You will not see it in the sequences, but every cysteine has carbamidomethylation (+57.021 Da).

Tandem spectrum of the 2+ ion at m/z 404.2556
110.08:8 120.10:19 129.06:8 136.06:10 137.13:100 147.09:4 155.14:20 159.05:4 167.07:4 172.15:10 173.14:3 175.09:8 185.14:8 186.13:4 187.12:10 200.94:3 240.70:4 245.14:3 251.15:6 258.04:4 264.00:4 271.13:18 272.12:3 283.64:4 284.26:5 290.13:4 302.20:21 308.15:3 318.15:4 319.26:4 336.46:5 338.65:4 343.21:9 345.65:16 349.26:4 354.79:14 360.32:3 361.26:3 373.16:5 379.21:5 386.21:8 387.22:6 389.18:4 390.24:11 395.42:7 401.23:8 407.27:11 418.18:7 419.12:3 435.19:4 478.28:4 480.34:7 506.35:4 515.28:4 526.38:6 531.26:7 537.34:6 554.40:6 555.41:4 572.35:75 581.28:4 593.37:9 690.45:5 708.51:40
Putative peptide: VK[Label:13C(6)15N(2)]GNVFK[Label:13C(6)15N(2)] (0.99)
Modified residues: a heavy SILAC label on K2 and a heavy SILAC label on K7 | Elemental formula: C25[13C]12H62N6[15N]4O9 | Monoisotopic mass: 806.4985 Da | Error: -2.3 ppm | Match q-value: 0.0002 | Source protein: Large ribosomal subunit protein eL19 (RPL19, P84098) | Organism: Homo sapiens
Marked peaks: [(155.14, "y1"), (302.20, "y2"), (401.23, "y3"), (515.28, "y4"), (572.35, "y5"), (708.51, "y6"), (354.79, "y6^2"), (407.27, "b4"), (506.35, "b5"), (137.13, "y1-18"), (389.18, "b4-18"), (390.24, "b4-17"), (120.10, "F immonium")]

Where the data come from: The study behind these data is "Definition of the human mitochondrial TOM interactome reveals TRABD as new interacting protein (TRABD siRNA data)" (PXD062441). The sample originates from Homo sapiens. Sample conditions: strain: HEK293 Flp-In T-REx; material: whole cell lysate; medium: SILAC DMEM high glucose with 10% dialyzed FBS; time: 72 h after siRNA transfection; silac mix: TRABD siRNA versus non-targeting siRNA. The protease used was trypsin. Precursors were fragmented using HCD; instrument: Orbitrap Ascend. Expect fragment mass errors of up to 0.5 m/z.